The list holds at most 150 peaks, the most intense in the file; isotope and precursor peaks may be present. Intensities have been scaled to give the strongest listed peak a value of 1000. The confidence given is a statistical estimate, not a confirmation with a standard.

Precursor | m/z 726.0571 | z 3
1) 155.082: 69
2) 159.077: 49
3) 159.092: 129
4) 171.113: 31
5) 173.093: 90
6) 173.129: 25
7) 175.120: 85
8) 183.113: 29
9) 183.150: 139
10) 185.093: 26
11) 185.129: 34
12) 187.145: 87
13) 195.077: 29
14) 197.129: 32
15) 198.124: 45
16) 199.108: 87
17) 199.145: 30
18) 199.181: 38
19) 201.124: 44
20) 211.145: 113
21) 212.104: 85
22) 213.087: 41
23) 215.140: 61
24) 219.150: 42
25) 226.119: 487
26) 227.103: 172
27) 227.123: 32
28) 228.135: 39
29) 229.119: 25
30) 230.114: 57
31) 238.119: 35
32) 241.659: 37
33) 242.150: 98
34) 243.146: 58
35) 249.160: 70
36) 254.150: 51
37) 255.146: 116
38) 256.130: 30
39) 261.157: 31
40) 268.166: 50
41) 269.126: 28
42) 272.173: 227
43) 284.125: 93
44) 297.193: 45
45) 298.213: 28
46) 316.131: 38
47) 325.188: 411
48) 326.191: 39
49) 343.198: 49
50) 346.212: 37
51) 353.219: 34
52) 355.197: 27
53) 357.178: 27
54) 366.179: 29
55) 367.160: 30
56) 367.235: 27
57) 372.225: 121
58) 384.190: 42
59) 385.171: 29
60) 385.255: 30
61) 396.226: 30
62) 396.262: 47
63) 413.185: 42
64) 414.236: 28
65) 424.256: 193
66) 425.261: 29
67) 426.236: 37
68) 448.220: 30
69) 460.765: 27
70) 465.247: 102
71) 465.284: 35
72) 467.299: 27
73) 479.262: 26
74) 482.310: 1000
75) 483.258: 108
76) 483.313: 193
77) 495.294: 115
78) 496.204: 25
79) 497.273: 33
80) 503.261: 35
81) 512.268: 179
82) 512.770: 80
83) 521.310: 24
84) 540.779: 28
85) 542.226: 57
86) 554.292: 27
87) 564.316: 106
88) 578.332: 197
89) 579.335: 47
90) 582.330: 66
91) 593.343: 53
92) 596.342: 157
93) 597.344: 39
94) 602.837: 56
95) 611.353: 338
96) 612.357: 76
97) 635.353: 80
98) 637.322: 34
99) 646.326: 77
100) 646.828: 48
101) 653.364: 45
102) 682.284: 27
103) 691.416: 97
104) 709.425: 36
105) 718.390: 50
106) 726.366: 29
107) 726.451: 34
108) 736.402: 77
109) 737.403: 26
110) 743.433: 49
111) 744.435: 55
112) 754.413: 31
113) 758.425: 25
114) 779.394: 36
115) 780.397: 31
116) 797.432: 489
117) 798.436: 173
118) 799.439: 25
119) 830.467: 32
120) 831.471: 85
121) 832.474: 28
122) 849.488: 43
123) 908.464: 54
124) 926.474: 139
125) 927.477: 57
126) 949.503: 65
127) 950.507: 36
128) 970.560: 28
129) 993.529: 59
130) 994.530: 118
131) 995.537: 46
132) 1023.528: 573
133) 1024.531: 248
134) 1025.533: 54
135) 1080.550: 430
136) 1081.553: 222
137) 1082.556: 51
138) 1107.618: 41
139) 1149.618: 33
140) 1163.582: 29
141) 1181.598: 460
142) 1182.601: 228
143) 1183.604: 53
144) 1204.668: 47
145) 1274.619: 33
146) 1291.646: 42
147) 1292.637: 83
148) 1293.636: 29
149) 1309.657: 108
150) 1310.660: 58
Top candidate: GTPQVVATIQTGPEWEPLPR
Assignment confidence: secure, 99%
Mods: none
Chemical formula: C98H154N26O30
Explained intensity: 79%
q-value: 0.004
Neutral mass: 2175.149 Da
Termini: one end was not made by the enzyme
Stretches of unproven order: G1-T2
Ions assigned: internal-GP at 155.082; b2+ at 159.077; imm. W at 159.092; internal-VA at 171.113; internal-AT at 173.093; y1+ at 175.120; internal-PL-CO at 183.150; internal-TI-CO at 187.145; internal-TI-H2O at 197.129; internal-PQ-CO at 198.124; internal-TP at 199.108; internal-VV at 199.145; internal-PL at 211.145; internal-QT-H2O at 212.104; internal-TI at 215.140; internal-PQ at 226.119; internal-PE at 227.103; internal-PQ isotope at 227.123; a3+ at 228.135; internal-QT at 230.114; b3-H2O+ at 238.119; y4++ at 241.659; internal-IQ at 242.150; y2-NH3+ at 255.146; b3+ at 256.130; y2+ at 272.173; internal-GPE at 284.125; internal-EW at 316.131; internal-PQV at 325.188; internal-PQV isotope at 326.191; internal-TIQ at 343.198; b4-H2O+ at 366.179; b4-NH3+ at 367.160; b4+ at 384.190; internal-TGPE at 385.171; y3+ at 385.255; internal-PEW at 413.185; internal-ATIQ at 414.236; internal-PQVV at 424.256; internal-PQVV isotope at 425.261; internal-TPQV at 426.236; b5-H2O+ at 465.247; y4-NH3+ at 465.284; y4+ at 482.310; b5+ at 483.258; y4+ isotope at 483.313; internal-PQVVA at 495.294; y8-H2O++ at 503.261; y8++ at 512.268; y8++ isotope at 512.770; y9++ at 540.779; internal-PEWE at 542.226; b6-H2O+ at 564.316; b6+ at 582.330; y5-H2O+ at 593.343; internal-PQVVAT at 596.342; internal-PQVVAT isotope at 597.344; y5+ at 611.353; y5+ isotope at 612.357; b7-H2O+ at 635.353; y11-H2O++ at 646.326; y11-H2O++ isotope at 646.828; b7+ at 653.364; b8-H2O+ at 736.402; b8-H2O+ isotope at 737.403; b8+ at 754.413; y6+ at 797.432; y6+ isotope at 798.436; y6+ 2nd isotope at 799.439; b9-H2O+ at 849.488; y7-H2O+ at 908.464; y7+ at 926.474; y7+ isotope at 927.477; y8+ at 1023.528; y8+ isotope at 1024.531; y8+ 2nd isotope at 1025.533; y9+ at 1080.550; y9+ isotope at 1081.553; y9+ 2nd isotope at 1082.556; y10-H2O+ at 1163.582; y10+ at 1181.598; y10+ isotope at 1182.601; y10+ 2nd isotope at 1183.604; y11-H2O+ at 1291.646; y11-NH3+ at 1292.637; y11-NH3+ isotope at 1293.636; y11+ at 1309.657; y11+ isotope at 1310.660

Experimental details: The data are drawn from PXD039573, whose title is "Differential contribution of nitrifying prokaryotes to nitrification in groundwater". Conditions of this sample: material: groundwater filter biomass (0.2 µm); setting: karstic carbonate rock aquifer groundwater; extract: phenol-chloroform protein extract, in-gel tryptic digest. Protein cleavage by trypsin. Acquisition details: instrument Q Exactive HF, fragmentation HCD.